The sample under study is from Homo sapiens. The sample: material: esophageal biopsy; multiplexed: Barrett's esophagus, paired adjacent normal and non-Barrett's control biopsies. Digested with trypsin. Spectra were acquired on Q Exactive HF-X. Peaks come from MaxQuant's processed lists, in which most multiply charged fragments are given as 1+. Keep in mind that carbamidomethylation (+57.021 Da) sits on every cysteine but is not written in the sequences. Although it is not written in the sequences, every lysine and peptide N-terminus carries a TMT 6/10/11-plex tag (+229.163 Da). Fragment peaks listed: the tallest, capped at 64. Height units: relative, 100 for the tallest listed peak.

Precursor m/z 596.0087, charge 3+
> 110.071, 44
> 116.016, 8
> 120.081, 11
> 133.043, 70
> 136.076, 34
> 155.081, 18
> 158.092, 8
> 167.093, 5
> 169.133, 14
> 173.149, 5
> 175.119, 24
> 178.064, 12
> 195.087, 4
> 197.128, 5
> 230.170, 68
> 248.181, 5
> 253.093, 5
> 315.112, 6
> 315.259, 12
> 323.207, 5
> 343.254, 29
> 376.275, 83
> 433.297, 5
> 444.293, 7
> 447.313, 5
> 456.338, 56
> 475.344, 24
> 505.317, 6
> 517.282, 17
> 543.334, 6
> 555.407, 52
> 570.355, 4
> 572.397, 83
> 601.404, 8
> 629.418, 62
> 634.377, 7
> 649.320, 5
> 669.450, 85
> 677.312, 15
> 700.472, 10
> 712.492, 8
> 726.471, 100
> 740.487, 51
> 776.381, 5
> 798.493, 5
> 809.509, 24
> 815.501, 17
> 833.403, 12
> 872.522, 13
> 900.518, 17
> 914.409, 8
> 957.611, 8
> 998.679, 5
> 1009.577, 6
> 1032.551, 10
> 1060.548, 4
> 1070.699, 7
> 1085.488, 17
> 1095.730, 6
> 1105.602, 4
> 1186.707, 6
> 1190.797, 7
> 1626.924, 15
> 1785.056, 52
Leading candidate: ILVNACCPGPVK - confident, 99%
Modifications: only the fixed ones; Molecular formula: C73[13C]8H138N18[15N]2O20S2; Calculated monoisotopic mass: 1785.0047 Da; Matched intensity: 65%; Backbone bonds with an ion: 11 of 11; Order not shown by the fragments: none
Annotated peaks: 726.471 = y5 | 669.450 = b4 | 376.275 = y1 | 572.397 = y3 | 133.043 = imm(C(cam)) | 230.170 = whole tag | 629.418 = y4 | 456.338 = b2 | 555.407 = b3 | 740.487 = b5 | 343.254 = b1 | 475.344 = y2 | 155.081 = internal PG | 900.518 = b6 | 169.133 = internal PV-CO | 872.522 = a6 | 315.259 = a1 | 1032.551 = a7 | 712.492 = a5 | 315.112 = internal CPG | 197.128 = internal PV | 1060.548 = b7